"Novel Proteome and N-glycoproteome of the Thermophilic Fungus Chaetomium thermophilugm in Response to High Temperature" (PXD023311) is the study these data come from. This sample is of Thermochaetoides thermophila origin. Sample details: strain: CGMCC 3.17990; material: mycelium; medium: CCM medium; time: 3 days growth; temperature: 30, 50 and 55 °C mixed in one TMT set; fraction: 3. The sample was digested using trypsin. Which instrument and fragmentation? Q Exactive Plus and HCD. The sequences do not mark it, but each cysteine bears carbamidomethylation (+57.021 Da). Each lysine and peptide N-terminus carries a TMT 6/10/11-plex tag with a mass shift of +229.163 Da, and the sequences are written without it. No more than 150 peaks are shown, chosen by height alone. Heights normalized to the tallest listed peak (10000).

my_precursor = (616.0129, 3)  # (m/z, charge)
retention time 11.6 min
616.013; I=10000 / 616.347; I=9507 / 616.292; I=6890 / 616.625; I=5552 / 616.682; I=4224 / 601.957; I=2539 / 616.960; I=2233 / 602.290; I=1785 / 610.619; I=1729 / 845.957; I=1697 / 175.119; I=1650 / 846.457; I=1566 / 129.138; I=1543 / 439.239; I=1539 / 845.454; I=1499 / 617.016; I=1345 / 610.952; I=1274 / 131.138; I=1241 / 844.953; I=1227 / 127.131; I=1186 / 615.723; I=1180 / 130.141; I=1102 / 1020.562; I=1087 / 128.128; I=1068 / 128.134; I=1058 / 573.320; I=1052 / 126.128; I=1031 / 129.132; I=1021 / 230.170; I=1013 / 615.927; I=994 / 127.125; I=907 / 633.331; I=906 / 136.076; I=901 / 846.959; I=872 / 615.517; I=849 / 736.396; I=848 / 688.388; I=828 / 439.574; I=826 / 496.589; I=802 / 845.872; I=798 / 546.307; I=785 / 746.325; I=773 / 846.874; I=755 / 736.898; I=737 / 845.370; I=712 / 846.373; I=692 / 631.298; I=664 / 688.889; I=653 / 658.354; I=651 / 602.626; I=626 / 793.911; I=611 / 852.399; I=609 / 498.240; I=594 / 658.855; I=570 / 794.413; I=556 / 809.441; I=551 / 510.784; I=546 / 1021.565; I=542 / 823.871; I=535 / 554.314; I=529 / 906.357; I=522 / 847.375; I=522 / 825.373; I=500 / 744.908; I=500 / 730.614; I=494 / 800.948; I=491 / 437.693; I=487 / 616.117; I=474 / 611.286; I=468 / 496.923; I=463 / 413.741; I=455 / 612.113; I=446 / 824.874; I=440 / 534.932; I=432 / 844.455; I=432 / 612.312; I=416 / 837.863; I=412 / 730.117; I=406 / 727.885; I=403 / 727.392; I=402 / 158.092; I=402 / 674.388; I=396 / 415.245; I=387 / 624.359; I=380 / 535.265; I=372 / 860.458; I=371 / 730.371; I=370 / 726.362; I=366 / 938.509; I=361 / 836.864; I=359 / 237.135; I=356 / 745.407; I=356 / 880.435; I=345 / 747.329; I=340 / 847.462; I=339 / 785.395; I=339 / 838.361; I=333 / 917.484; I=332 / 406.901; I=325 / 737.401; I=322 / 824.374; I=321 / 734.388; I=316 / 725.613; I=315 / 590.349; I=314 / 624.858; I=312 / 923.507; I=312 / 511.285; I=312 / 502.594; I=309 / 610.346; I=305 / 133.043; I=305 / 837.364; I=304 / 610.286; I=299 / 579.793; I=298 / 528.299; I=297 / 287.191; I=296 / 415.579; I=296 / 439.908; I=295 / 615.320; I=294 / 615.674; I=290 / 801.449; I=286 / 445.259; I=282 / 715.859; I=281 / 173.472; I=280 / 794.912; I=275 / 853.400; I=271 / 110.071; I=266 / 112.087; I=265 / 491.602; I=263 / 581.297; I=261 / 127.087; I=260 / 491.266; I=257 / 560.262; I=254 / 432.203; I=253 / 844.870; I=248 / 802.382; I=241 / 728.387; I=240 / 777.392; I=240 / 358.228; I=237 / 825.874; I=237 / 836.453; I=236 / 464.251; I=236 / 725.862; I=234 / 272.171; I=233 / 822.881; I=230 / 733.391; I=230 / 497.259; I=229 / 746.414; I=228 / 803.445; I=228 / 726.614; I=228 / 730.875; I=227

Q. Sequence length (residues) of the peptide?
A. Peptide length = 14 residues.

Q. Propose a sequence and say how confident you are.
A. QSQPRPPVQQPQAR
How sure: 99%

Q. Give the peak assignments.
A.
* 175.12 = y1
* 727.39 = y6
* 923.51 = y8
* 744.91 = y13^2
* 358.23 = b1
* 445.26 = b2
* 573.32 = b3
* 413.74 = b5^2
* 1020.56 = b7
* 510.78 = b7^2
* 624.36 = b9^2
* 688.39 = b10^2
* 800.95 = b12^2
* 836.45 = b13^2
* 158.09 = y1-NH3
* 736.40 = y13-NH3^2
* 809.44 = b5-NH3
* 610.35 = precursor-NH3^3
* 616.01 = precursor^3
* 112.09 = R-NH3 immonium
* 230.17 = cleaved tag
* 126.13 = tag reporter
* 127.13 = tag reporter
* 127.13 = tag reporter
* 128.13 = tag reporter
* 128.13 = tag reporter
* 129.13 = tag reporter
* 129.14 = tag reporter
* 130.14 = tag reporter
* 131.14 = tag reporter
* 511.29 = b7^2 13C
* 616.35 = precursor^3 13C
* 616.68 = precursor^3 13C2
* 617.02 = precursor^3 13C3
* 624.86 = b9^2 13C
* 688.89 = b10^2 13C
* 736.90 = y13-NH3^2 13C
* 737.40 = y13-NH3^2 13C2
* 745.41 = y13^2 13C
* 801.45 = b12^2 13C
* 1021.57 = b7 13C